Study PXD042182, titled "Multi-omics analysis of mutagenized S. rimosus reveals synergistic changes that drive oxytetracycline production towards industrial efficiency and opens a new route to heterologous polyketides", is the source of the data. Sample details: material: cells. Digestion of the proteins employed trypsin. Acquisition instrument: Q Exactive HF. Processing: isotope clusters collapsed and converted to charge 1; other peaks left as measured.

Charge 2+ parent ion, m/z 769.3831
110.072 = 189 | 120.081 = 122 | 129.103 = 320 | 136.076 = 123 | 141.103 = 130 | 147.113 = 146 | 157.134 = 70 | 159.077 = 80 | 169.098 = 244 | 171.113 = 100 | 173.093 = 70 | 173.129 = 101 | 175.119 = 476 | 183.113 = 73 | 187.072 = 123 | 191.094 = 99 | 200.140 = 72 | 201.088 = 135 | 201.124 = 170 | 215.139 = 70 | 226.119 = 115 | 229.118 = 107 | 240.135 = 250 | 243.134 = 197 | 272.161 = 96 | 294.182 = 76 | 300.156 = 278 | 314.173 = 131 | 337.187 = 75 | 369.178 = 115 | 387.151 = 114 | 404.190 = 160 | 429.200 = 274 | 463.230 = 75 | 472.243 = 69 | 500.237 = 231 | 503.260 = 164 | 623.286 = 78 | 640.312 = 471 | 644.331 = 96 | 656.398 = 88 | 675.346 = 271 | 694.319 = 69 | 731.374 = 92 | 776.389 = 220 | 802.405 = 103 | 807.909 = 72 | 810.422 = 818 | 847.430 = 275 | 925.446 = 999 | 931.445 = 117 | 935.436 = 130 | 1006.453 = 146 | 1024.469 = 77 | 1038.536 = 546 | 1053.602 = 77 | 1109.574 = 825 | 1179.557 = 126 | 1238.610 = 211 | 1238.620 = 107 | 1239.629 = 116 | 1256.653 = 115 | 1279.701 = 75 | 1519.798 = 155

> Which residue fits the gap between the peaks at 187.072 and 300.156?
The two peaks differ by 113.084; this matches leucine or isoleucine (L/I), residue mass 113.084.

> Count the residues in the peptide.
Residue count: 14.

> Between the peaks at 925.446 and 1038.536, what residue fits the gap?
Delta = 113.090; match: leucine or isoleucine (L/I) (residue mass 113.084).

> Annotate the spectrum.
[(175.119, "y1 +R"), (404.190, "y3 +ND"), (503.260, "y4 +V"), (640.312, "y5 +H"), (810.422, "y7 +GL"), (925.446, "y8 +D"), (463.230, "y8(2+)"), (1038.536, "y9 +I"), (1109.574, "y10 +A"), (1238.610, "y11 +E"), (187.072, "b2 +AD"), (300.156, "b3 +I"), (429.200, "b4 +E"), (500.237, "b5 +A"), (623.286, "y5-NH3"), (159.077, "a2"), (272.161, "a3"), (472.243, "a5"), (171.113, "int. GL"), (173.093, "int. EA-CO"), (201.088, "int. EA"), (201.124, "int. DI-CO"), (215.139, "int. IE-CO"), (229.118, "int. DI"), (243.134, "int. IE"), (314.173, "int. IEA"), (110.072, "immonium H")]

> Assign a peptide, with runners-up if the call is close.
ADIEAIDGLHVNDR
Confidence: near certain, 99%